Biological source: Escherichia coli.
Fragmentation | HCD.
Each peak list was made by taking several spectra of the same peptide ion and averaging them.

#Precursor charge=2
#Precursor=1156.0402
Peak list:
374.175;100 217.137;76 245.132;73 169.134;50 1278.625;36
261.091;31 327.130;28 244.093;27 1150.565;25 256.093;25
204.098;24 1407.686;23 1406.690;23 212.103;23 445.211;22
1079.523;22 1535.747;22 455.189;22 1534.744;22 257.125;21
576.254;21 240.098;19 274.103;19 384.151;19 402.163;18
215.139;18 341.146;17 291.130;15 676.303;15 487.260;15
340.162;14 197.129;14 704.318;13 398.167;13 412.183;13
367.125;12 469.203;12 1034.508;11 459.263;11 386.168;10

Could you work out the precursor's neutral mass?
Evaluating 2 × (m/z − 1.00728) gives 2310.066 Da.

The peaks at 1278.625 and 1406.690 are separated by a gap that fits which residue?
Observed 128.065, residue mass 128.059, matched to glutamine (Q).

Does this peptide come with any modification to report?
No modifications to list.

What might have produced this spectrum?
1) LMEIAQQQHAQQQTAGADASAN, 99%

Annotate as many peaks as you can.
b3 = 374.18, a2 = 217.14, b2 = 245.13, b11 = 1278.63, ME internal = 261.09, GAD internal = 244.09, b10 = 1150.57, y2 = 204.10, b12 isotope = 1407.69, b12 = 1406.69, MEIA internal = 445.21, b9 = 1079.52, b13 isotope = 1535.75, b13 = 1534.74, QQ internal = 257.13, y3-NH3 = 274.10, y3 = 291.13, b4 = 487.26, a4 = 459.26

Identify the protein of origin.
Chaperone protein DnaK (dnaK, P0A6Y8), residues 598 to 619.

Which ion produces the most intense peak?
What appears at m/z 374.175 is b3, namely the first 3 residues (LME), charge 1+.